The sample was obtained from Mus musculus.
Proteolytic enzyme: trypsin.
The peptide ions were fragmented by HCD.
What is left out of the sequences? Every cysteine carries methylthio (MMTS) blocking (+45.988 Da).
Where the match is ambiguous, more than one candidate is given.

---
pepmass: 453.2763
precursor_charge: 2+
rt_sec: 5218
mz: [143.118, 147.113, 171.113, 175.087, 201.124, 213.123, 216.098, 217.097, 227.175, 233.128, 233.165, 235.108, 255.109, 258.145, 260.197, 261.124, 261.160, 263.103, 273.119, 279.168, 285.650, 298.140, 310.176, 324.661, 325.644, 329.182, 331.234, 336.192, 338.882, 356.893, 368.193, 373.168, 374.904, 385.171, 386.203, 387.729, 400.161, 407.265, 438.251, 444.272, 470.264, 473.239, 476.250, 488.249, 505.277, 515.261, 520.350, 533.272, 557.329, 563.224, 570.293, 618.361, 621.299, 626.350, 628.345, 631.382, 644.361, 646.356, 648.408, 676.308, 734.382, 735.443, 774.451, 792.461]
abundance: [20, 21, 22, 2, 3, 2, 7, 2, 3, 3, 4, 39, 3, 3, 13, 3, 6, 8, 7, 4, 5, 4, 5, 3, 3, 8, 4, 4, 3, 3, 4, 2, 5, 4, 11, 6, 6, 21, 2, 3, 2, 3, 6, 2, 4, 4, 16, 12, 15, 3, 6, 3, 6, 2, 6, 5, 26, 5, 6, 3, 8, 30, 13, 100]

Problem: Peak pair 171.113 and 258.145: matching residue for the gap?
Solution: gap=87.032; residue=serine (S); residue mass=87.032

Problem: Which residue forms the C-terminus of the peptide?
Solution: K (lysine).

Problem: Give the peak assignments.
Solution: y(1) +K at 147.113, y(2) +I at 260.197, y(3) +F at 407.265, y(4) +I at 520.350, y(5) +Q at 648.408, y(6) +S at 735.443, y(7) +G at 792.461, b(2) +LG at 171.113, b(3) +S at 258.145, b(4) +Q at 386.203, b(6) +IF at 646.356, y(5)-17 at 631.382, y(7)-18 at 774.451, y(7)-18(2+) at 387.729, b(4)-18 at 368.193, b(6)-18 at 628.345, a(2) at 143.118, a(6) at 618.361, parent-18(2+) at 444.272, int. SQ at 216.098, int. IF-28 at 233.165, int. GSQ-18 at 255.109, int. IF at 261.160, int. GSQ at 273.119, int. SQI at 329.182, int. SQIF at 476.250

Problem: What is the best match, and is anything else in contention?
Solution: LGSQIFIK (0.99)

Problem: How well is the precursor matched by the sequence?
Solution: The m/z calculates to 453.2764, so the error is -0.2 ppm.

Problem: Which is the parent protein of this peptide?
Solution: Tight junction protein 2 (Tjp2, Q9Z0U1), residues 303 to 310; number of other genes with the same peptide: 1.